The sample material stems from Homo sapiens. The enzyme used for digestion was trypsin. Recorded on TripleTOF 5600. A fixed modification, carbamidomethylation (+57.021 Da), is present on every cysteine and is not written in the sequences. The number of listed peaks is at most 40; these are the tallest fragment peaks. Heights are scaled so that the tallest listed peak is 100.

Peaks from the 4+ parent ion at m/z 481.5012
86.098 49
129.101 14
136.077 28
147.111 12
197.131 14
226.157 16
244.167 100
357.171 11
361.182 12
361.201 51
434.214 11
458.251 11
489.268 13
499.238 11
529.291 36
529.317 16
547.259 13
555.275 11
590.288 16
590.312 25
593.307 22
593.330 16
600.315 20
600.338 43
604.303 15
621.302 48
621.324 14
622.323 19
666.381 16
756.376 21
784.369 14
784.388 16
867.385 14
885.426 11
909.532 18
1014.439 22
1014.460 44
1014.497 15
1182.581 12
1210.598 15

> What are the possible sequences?
RFGPYYTEPVIAGLDPK
Assignment confidence: high

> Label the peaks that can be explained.
ion	m/z
y1	147.111
y2	244.167
y5	529.291
y6	600.338
y9	909.532
b3	361.201
b4	458.251
b5	621.324
b6	784.369
b7	885.426
b8	1014.460
b10	1210.598
y1-H2O	129.101
y2-H2O	226.157
b7-H2O++	434.214
b9-H2O++	547.259
immonium L/I	86.098
immonium Y	136.077